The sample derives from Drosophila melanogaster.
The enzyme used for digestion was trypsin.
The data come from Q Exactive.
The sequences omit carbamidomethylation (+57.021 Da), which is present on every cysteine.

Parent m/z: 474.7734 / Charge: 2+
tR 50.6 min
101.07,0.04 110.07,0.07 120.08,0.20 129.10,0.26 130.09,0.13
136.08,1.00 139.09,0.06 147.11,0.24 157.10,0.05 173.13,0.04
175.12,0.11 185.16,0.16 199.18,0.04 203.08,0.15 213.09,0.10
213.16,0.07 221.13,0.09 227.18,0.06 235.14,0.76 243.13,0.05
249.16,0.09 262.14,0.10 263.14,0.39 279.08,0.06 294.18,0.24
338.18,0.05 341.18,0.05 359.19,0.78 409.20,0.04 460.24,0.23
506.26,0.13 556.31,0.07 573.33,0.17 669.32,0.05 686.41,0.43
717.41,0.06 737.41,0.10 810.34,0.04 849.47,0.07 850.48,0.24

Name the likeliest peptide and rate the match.
VYILTPDK
Certainty: 0.99
Could also be: none close

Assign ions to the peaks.
136.08 immonium Y | 359.19 y3 | 235.14 a2 | 686.41 y6 | 263.14 b2 | 129.10 y1-H2O | 147.11 y1 | 460.24 y4 | 573.33 y5 | 130.09 y1-NH3 | 262.14 y2 | 213.09 internal-PD | 849.47 y7 | 227.18 internal-IL | 341.18 y3-H2O | 199.18 internal-IL-CO

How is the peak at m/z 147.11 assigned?
The ion y1 gives the peak at m/z 147.11; it corresponds to the last residue (K), charge 1+.

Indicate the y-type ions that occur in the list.
y1, y2, y3, y4, y5, y6 and y7.